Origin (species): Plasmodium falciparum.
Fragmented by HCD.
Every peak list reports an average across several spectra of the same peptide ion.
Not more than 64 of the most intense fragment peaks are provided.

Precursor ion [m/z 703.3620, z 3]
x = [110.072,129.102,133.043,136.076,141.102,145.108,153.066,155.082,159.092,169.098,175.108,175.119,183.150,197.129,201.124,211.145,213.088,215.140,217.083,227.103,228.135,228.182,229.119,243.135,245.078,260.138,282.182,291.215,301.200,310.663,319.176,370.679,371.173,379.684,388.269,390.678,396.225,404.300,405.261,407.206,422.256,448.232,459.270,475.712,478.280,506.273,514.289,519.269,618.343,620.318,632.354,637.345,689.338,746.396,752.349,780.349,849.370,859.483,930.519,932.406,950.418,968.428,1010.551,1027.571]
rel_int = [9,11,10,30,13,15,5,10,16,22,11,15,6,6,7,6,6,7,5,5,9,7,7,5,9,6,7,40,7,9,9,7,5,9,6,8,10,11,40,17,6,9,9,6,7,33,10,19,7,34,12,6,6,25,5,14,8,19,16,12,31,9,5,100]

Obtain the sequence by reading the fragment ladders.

The precursor ion at m/z 703.3620 carries charge 3+, so its neutral mass is 2107.064 Da.

y fragments, read from the C-terminus, starting with one water and one proton (19.018):
y1 175.119: +156.101 = R
y3 448.232: +273.113 = perhaps S + W (order unknown)
y4 519.269: +71.037 = A
y5 632.354: +113.085 = L/I
y6 746.396: +114.042 = N
y7 859.483: +113.087 = L/I
y8 930.519: +71.036 = A
y9 1027.571: +97.052 = P
MH+ exceeds the last y ion by 1080.50, corresponding to a gap that this step does not resolve

Series: b; read from: N-terminus; start: a proton (1.007):
b1 260.138: +259.131 = D with the terminal +144.10
b2 407.206: +147.068 = F
b3 506.273: +99.067 = V
b4 620.318: +114.045 = N
b? 780.349: +160.031 = perhaps C + G (order unknown)
b? 968.428: +188.079 = perhaps G + M, or S + T (order unknown)

Given the precursor mass, the b ion at 968.428 and the y ion at 1027.571 break bonds that are 113.08 apart: L/I

Together the steps give (+144.10)-DFVN(160.031 Da)(188.079 Da)LPALNLA(273.113 Da)R, with each open stretch written as its mass. L is written for L/I.

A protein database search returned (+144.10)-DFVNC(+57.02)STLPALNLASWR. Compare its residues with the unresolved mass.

160.031: C(+57.02), 160.031 by calculation
188.079: ST, 188.080 by calculation
273.113: SW, 273.111 by calculation
Peptide mass: 2107.064 Da (calculated).

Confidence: 99%
Marked peaks: [(1027.571, "y(9)"), (620.318, "b(4)"), (506.273, "b(3)"), (950.418, "b(7)-H2O"), (746.396, "y(6)"), (169.098, "int(PA)"), (859.483, "y(7)"), (519.269, "y(4)"), (407.206, "b(2)"), (930.519, "y(8)"), (159.092, "immonium W"), (175.119, "y(1)"), (145.108, "tag ion"), (780.349, "b(5)"), (141.102, "int(PA-CO)"), (632.354, "y(5)"), (133.043, "immonium C(cam)"), (396.225, "int(PALN)"), (514.289, "y(9)²⁺"), (448.232, "y(3)"), (228.135, "int(LN)"), (968.428, "b(7)"), (849.370, "b(6)-H2O"), (282.182, "int(LPA)"), (215.140, "int(TL)"), (478.280, "a(3)"), (183.150, "int(LP-CO)"), (260.138, "b(1)"), (211.145, "int(LP)"), (197.129, "int(TL-H2O)"), (1010.551, "y(9)-NH3"), (752.349, "a(5)")]